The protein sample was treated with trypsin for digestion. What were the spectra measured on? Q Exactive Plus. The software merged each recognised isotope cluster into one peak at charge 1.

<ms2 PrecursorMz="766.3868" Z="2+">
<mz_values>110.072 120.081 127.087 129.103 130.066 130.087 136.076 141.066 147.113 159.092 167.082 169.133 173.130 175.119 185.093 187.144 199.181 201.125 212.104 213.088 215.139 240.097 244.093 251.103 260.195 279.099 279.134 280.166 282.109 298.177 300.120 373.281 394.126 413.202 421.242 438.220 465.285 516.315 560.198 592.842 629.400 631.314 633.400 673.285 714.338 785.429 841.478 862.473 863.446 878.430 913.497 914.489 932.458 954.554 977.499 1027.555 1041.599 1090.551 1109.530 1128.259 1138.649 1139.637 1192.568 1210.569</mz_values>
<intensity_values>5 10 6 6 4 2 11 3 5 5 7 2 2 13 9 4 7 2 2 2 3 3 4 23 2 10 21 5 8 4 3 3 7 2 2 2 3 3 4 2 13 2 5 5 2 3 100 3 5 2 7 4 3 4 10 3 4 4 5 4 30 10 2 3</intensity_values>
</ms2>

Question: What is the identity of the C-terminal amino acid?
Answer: R = arginine.

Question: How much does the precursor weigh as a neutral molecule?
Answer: Take the m/z, subtract 1.00728, multiply what remains by 2, and you get 1530.759 Da.

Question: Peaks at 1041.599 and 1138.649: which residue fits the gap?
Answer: They sit 97.050 apart, and that matches proline (P) (residue mass 97.053).

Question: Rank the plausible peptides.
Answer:
1) DYDPSIPDLLLDR | high

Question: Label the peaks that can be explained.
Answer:
| m/z | ion |
|---|---|
| 136.08 | immonium Y |
| 167.08 | PS-H2O internal |
| 173.13 | SI-CO internal |
| 175.12 | y1 |
| 185.09 | PS internal |
| 201.13 | SI internal |
| 213.09 | DP internal |
| 251.10 | a2 |
| 279.10 | b2 |
| 280.17 | PSI-H2O internal |
| 282.11 | DPS-H2O internal |
| 298.18 | PSI internal |
| 300.12 | DPS internal |
| 394.13 | b3 |
| 413.20 | DPSI internal |
| 421.24 | y7^2 |
| 516.32 | y4 |
| 560.20 | b5-H2O |
| 629.40 | y5 |
| 673.29 | b6-H2O |
| 841.48 | y7 |
| 954.55 | y8 |
| 1041.60 | y9 |
| 1138.65 | y10 |

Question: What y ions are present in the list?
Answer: y1, y4, y5, y7, y8, y9 and y10.

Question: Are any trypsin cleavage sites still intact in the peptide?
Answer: No missed cleavages.